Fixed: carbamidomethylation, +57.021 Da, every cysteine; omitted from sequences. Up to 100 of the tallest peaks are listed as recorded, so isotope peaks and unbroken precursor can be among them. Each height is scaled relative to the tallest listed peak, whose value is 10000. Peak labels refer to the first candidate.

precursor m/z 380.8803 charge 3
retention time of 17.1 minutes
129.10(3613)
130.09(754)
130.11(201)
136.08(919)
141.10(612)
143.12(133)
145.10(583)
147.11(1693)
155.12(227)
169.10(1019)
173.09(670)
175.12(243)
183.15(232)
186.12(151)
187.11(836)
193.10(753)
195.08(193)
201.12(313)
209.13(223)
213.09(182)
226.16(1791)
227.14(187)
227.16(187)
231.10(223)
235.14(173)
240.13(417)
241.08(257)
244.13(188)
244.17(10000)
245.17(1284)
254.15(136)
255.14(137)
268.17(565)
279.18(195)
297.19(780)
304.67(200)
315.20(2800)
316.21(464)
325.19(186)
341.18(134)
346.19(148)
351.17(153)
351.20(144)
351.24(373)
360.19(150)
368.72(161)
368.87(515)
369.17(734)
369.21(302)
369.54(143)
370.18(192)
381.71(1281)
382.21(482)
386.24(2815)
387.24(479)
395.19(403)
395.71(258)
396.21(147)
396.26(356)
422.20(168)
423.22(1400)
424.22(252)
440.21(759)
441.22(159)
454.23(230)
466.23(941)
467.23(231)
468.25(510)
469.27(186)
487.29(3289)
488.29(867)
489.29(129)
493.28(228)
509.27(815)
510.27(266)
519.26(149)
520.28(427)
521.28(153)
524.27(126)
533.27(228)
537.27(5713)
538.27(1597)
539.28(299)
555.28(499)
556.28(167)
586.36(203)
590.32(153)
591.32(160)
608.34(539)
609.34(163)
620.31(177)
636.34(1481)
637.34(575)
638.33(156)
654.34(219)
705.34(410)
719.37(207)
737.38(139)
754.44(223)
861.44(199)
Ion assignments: [(147.11, "y1"), (244.17, "y2"), (315.20, "y3"), (386.24, "y4"), (487.29, "y5"), (586.36, "y6"), (754.44, "y8"), (555.28, "b5"), (654.34, "b6"), (129.10, "y1-H2O"), (130.09, "y1-NH3"), (226.16, "y2-H2O"), (227.14, "y2-NH3"), (297.19, "y3-H2O"), (369.21, "y4-NH3"), (469.27, "y5-H2O"), (235.14, "y5-H2O++"), (368.72, "y8-H2O++"), (241.08, "b2-H2O"), (466.23, "b4-H2O"), (537.27, "b5-H2O"), (636.34, "b6-H2O"), (737.38, "b7-H2O"), (231.10, "a2"), (141.10, "internal PA-CO"), (145.10, "internal TA-CO"), (169.10, "internal PA"), (173.09, "internal TA"), (201.12, "internal VT"), (240.13, "internal AAP"), (268.17, "internal PAV"), (341.18, "internal TAAP"), (396.26, "internal KPAV"), (130.11, "y1-H2O isotope"), (227.16, "y2-H2O isotope"), (245.17, "y2 isotope"), (316.21, "y3 isotope"), (387.24, "y4 isotope"), (467.23, "b4-H2O isotope"), (488.29, "y5 isotope"), (489.29, "y5 2nd isotope"), (538.27, "b5-H2O isotope"), (539.28, "b5-H2O 2nd isotope"), (556.28, "b5 isotope"), (637.34, "b6-H2O isotope")]
Assignment: EEKPAVTAAPK
Conf.: 0.99
Modified residues: none; Precursor mass error: +0.4 ppm; Share of listed intensity explained: 73%; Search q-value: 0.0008; From protein: Alpha-crystallin B chain (CRYAB, P02511); Species: Homo sapiens; Neutral mass: 1139.619 Da

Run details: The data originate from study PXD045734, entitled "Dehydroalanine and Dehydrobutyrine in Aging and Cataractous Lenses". Organism(s): Homo sapiens. Experimental condition: material: lens fiber cells; extract: urea-insoluble fraction. Proteins were subjected to digestion with trypsin. How were the spectra acquired? On Q Exactive, using HCD.